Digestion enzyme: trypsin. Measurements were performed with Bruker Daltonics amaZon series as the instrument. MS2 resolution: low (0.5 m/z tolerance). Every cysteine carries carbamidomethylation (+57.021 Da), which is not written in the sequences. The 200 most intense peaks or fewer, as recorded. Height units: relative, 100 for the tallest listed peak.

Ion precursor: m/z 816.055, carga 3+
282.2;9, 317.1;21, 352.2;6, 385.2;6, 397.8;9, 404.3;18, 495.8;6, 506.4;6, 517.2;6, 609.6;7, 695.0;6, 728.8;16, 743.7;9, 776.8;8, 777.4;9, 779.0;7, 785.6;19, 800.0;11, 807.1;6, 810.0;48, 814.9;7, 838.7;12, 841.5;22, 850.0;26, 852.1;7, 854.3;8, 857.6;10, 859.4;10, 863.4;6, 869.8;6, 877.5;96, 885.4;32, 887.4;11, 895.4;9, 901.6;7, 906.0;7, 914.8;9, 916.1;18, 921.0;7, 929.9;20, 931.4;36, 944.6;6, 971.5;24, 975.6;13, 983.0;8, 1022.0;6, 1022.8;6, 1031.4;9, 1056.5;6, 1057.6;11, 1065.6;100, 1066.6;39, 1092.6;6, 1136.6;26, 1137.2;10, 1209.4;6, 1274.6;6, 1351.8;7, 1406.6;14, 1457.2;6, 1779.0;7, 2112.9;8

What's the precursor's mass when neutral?
Taking the proton mass 1.00728 off the m/z and then multiplying by 3 gives 2445.143 Da.

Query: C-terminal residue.
R, arginine.

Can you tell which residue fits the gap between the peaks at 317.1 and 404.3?
A residue mass of 87.0, that of serine (S), matches the observed gap of 87.2.

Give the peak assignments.
y3+ +AAR 317.1
y4+ +S 404.3
y5+ +I 517.2
y8+ +EAC 877.5
y9++ +L 495.8
y11++ +NL 609.6
y12+ +G 1274.6
y16++ 838.7
y18++ +NA 931.4
y20++ +VT 1031.4
b4+ 385.2
b9+ 841.5
b11+ +ES 1057.6
b15++ 728.8
b16++ +L 785.6
b17++ +E 850.0
b18++ +A 885.4
b20++ +CI 1022.0
b21++ +S 1065.6
b23++ +AA 1136.6
y8-H2O+ 859.4
b21-NH3+ 2112.9
b21-H2O++ 1056.5
precursor-H2O+++ 810.0

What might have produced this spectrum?
ALEAVTNAAESDGNLLEACISAAR
Est. probability: 0.99

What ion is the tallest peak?
The m/z 1065.6 peak is b21++, meaning the first 21 residues (ALEAVTNAAESDGNLLEACIS), charge 2+.

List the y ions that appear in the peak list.
y3, y4, y5, y8, y9, y11, y12, y16, y18 and y20.

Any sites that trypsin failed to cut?
None.